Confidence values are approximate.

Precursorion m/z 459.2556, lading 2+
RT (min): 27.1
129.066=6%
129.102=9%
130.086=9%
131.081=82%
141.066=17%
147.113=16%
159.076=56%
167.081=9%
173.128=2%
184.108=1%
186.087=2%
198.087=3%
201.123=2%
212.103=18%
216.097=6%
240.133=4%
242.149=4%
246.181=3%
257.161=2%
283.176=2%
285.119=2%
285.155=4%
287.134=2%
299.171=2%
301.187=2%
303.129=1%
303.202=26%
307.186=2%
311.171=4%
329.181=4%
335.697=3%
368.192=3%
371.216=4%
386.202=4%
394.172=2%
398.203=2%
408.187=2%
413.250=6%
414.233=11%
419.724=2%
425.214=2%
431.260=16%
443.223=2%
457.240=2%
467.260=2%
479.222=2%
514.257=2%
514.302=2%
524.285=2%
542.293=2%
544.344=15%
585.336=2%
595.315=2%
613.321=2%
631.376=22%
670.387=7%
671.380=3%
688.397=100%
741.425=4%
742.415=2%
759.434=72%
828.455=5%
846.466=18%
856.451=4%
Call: ASAGSLQGVK
How sure: 99%
Formula: C38H68N12O14
Calculated monoisotopic mass: 916.4978 Da
Precursor mass error: -1.2 ppm
Intensity explained: 90%
Cleavages seen: 9 of 9
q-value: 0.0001
Observed mass: 916.497 Da
Residues the ladder does not order: none
Ion assignments: AG internal (129.066), y1-H2O (129.102), y1-NH3 (130.086), a2 (131.081), b2-H2O (141.066), y1 (147.113), b2 (159.076), SL-CO internal (173.128), QG internal (186.087), SAG-H2O internal (198.087), SL internal (201.123), b3-H2O (212.103), SAG internal (216.097), LQ internal (242.149), y2 (246.181), QGV internal (285.155), b4 (287.134), LQG internal (299.171), SAGS internal (303.129), y3 (303.202), y6-H2O^2 (307.186), SLQ-H2O internal (311.171), SLQ internal (329.181), y7-H2O^2 (335.697), y8-H2O^2 (371.216), GSLQ internal (386.202), y4-H2O (413.250), y4-NH3 (414.233), y4 (431.260), y5 (544.344), y6 (631.376), y7-H2O (670.387), y7 (688.397), y8-H2O (741.425), y8-NH3 (742.415), y8 (759.434), y9-H2O (828.455), y9 (846.466)

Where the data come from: The sample analysed here came from Marchantia polymorpha. Enzyme: trypsin. The peptide ions were fragmented by HCD; the mass spectrometer was Orbitrap Exploris 480.